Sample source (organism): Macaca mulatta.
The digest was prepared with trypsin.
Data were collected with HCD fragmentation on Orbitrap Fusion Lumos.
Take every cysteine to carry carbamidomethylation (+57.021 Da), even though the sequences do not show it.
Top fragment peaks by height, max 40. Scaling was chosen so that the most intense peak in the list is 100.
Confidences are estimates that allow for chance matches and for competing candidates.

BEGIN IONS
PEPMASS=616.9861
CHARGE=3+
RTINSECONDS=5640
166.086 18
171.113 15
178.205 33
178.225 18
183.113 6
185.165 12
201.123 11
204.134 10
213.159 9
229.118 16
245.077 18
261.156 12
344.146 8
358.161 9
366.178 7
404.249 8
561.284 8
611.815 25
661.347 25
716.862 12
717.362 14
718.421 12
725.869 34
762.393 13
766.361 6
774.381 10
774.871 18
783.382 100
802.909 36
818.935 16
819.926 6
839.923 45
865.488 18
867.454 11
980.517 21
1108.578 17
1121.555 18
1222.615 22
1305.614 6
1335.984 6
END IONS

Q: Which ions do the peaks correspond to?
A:
b2 171.113
internal ID-CO 201.123
internal ID 229.118
internal DE 245.077
y2 261.156
internal DEV 344.146
internal IDE 358.161
y10++ 611.815
y11++ 661.347
y12-H2O++ 716.862
y12-NH3++ 717.362
y6 718.421
y12++ 725.869
y13-H2O++ 774.381
y13-NH3++ 774.871
y13++ 783.382
y14++ 839.923
y7 865.488
y8 980.517
y9 1108.578
y10 1222.615

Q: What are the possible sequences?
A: GLIDEVNQDFTSRINK
Reliability: very strong

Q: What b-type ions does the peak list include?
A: b2.

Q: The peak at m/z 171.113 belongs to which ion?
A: m/z 171.113: b2, the first 2 residues (GL), charge 1+.